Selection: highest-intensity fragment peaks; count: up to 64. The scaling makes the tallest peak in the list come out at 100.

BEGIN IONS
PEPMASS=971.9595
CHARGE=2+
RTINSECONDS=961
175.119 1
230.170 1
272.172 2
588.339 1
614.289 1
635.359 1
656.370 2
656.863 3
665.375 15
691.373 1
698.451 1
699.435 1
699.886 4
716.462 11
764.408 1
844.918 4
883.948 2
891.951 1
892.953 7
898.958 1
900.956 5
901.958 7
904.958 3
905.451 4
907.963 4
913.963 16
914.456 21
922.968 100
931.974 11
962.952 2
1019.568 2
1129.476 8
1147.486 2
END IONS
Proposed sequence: (ac)-SSTES(ph)PGRTSDK(tmt)SPR, very strong
Mods: acetylation on the N-terminus, phosphorylation on S5 and a TMT 6/10/11-plex tag on K12
Chemical formula: C72[13C]4H129N23[15N]O33P
Calculated mass: 1941.8996 Da
Bond coverage: 6 of 14
From protein: Synaptophysin-like protein 2 (Sypl2, O89104)
Species: Mus musculus
Neutral mass: 1941.904 Da
Stretches of unproven order: S1-S5, P6-G7, T9-D11, K12-S13
Assignments: y1 = 175.119; cleaved tag = 230.170; y2 = 272.172; y8 2+ = 588.339; PGRTSD internal = 614.289; y10-H2O 2+ = 656.370; y10-NH3 2+ = 656.863; y10 2+ = 665.375; y4-H2O = 698.451; y4-NH3 = 699.435; y11-H3PO4 2+ = 699.886; y4 = 716.462; y12-H3PO4 2+ = 764.408; precursor-H3PO4 2+ = 922.968; precursor-H2O 2+ = 962.952; y7 = 1019.568; b11-H3PO4 = 1129.476

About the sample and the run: Sample organism: Mus musculus. Sample conditions: strain: C57BL/6J; material: quadriceps muscle; extract: TiO2 phosphopeptide enrichment (acetyl-lysine flow-through); sex: male; mixed groups: young, aged, aged + Corylin, pooled reference. The protease used was trypsin. Note that the instrument was Orbitrap Fusion Lumos.